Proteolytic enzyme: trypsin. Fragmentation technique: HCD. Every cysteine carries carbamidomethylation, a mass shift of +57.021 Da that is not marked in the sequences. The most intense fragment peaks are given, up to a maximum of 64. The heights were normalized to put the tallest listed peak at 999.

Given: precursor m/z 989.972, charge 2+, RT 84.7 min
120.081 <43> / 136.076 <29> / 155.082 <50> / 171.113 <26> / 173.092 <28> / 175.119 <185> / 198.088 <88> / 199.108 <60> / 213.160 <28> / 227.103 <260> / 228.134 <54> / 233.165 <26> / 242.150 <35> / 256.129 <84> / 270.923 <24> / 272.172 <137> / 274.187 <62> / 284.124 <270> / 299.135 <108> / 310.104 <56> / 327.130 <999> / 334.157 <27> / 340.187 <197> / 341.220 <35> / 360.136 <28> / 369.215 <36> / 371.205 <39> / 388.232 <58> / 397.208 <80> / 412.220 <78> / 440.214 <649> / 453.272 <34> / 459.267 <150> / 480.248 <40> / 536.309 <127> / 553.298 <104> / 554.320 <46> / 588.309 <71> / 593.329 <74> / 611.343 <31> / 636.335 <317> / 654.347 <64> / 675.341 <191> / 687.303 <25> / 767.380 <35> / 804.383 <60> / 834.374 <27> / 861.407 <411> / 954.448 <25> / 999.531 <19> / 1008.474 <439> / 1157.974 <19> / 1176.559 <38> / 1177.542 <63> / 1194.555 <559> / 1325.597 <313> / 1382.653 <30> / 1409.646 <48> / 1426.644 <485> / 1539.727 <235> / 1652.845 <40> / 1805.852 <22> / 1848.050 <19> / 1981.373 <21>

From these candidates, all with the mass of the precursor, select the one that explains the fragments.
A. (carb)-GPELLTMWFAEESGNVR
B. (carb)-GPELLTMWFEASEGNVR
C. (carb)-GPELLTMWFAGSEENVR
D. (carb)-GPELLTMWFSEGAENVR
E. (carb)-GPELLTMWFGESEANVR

Option: E; peptide: (carb)-GPELLTMWFGESEANVR. The counts of b and y ions that match are 14 for A, 14 for B, 14 for C, 15 for D and 18 for E.

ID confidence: very strong, 99%
Assigned peaks: immonium F = 120.081 | y1 = 175.119 | b2 = 198.088 | PE-CO internal = 199.108 | PE internal = 227.103 | y2 = 274.187 | a3 = 299.135 | b3 = 327.130 | WF internal = 334.157 | PEL internal = 340.187 | y3-NH3 = 371.205 | y3 = 388.232 | a4 = 412.220 | b4 = 440.214 | PELL internal = 453.272 | y4 = 459.267 | b5 = 553.298 | PELLT internal = 554.320 | y5 = 588.309 | b6-H2O = 636.335 | b6 = 654.347 | y6 = 675.341 | b7-H2O = 767.380 | y7 = 804.383 | y8 = 861.407 | y9 = 1008.474 | y10 = 1194.555 | y11 = 1325.597 | y12 = 1426.644 | y13 = 1539.727